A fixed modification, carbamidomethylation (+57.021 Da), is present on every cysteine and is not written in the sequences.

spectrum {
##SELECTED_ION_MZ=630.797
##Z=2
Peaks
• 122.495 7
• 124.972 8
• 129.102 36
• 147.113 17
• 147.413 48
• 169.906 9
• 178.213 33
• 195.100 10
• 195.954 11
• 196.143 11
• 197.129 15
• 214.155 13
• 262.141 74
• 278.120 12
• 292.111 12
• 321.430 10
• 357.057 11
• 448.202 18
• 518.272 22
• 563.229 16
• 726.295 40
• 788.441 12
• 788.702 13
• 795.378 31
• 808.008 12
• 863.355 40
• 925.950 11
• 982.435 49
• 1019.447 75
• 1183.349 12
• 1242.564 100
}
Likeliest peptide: QLGVHYDADDK
ID confidence: 99%
Chemical formula: C54H81N15O20; Theoretical neutral mass: 1259.5782 Da; Bonds covered: 7 of 10; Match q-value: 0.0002; Protein match: Trans-1,2-dihydrobenzene-1,2-diol dehydrogenase (LOC113502165, A0A7E5WFA4); Neutral mass: 1259.579 Da; Stretches of unproven order: Q1-L2, G3-V4, A8-D9
Ions assigned: 129.102 y1-H2O; 147.113 y1; 214.155 a2; 262.141 y2; 448.202 y4; 518.272 b5-NH3; 563.229 y5; 726.295 y6; 795.378 b7-H2O; 863.355 y7; 982.435 b9-NH3; 1019.447 y9

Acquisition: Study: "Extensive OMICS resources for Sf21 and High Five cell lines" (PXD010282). The study's record names Spodoptera frugiperda and Trichoplusia ni. The sample: strain: High Five; material: cells; extract: tryptic peptides, high pH reversed-phase prefractionated; method: MaxQuant Andromeda peak list, HCD FTMS. The proteins were cleaved with trypsin. Fragment m/z values are singly charged equivalents where a charge could be assigned, and as recorded otherwise.